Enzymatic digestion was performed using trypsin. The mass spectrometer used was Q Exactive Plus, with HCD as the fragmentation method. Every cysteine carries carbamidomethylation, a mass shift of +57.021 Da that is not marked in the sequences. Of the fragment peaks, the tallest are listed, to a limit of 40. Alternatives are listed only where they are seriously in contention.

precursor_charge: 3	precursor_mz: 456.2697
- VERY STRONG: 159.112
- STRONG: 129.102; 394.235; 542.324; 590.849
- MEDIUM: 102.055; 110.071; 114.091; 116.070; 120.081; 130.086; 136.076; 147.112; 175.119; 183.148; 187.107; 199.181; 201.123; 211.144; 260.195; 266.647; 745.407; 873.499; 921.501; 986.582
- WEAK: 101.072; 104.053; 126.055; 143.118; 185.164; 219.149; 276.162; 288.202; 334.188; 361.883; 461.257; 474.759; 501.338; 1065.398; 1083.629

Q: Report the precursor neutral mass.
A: 1365.787 Da; that is (m/z − 1.00728) times 3.

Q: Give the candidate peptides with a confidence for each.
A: SVPPLKDELQLK
Probability correct: 99%

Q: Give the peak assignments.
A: {"101.072": "Q immonium", "102.055": "E immonium", "129.102": "y1-H2O", "130.086": "y1-NH3", "147.112": "y1", "159.112": "a2", "183.148": "internal PL-CO", "187.107": "b2", "211.144": "internal PL", "260.195": "y2", "361.883": "y9^3+", "394.235": "y10^3+", "501.338": "y4", "542.324": "y9^2+", "590.849": "y10^2+", "745.407": "y6", "873.499": "y7", "986.582": "y8", "1083.629": "y9"}